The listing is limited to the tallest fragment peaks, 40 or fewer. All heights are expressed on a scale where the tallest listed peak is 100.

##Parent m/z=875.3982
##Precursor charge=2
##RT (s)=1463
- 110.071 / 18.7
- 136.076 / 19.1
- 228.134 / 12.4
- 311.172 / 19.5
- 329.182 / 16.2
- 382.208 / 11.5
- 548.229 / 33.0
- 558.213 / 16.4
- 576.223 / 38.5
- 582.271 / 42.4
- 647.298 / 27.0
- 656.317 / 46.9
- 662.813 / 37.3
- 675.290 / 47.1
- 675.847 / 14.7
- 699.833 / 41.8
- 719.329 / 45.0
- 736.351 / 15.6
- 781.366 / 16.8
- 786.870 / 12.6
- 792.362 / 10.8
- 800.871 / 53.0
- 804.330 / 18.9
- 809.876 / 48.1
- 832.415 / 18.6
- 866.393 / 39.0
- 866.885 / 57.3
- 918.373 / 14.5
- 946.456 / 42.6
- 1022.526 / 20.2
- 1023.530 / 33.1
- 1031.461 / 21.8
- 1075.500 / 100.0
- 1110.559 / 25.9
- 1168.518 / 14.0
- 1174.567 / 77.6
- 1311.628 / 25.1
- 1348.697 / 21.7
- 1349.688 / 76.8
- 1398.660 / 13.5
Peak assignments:
ion	m/z
imm H	110.071
imm Y	136.076
internal NL	228.134
a5	548.229
b5-H2O	558.213
b5	576.223
y4	582.271
a6	647.298
y10(2+)	656.317
b11(2+)	662.813
b6	675.290
y11(2+)	699.833
y5	719.329
b12(2+)	736.351
y12(2+)	781.366
b13-NH3(2+)	792.362
b13(2+)	800.871
b7	804.330
y13(2+)	809.876
y6	832.415
p-H2O(2+)	866.393
p-NH3(2+)	866.885
b8	918.373
y7	946.456
b9	1031.461
y8	1075.500
b10	1168.518
y9	1174.567
y10	1311.628
y11	1398.660
First choice: MGYSHVENLHRFEM
Confidence: 99%
Chemical formula: C76H112N22O22S2
Monoisotopic mass: 1748.7763 Da
Precursor error: +3.2 ppm
Matched intensity: 80%
From protein: Rhodanese domain protein (Amuc_0063, B2ULB9)
Residues: 100-113
Protein's organism: Akkermansia muciniphila

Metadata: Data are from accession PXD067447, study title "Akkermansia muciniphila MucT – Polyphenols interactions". Species of origin: Akkermansia muciniphila ATCC BAA-835. Conditions of this sample: strain: MucT (ATCC BAA-835); material: cells; medium: basal medium; treatment: vehicle control; time: 12 h. Protein cleavage by trypsin. For these measurements the instrument was Orbitrap Exploris 480 and fragmentation was done by HCD.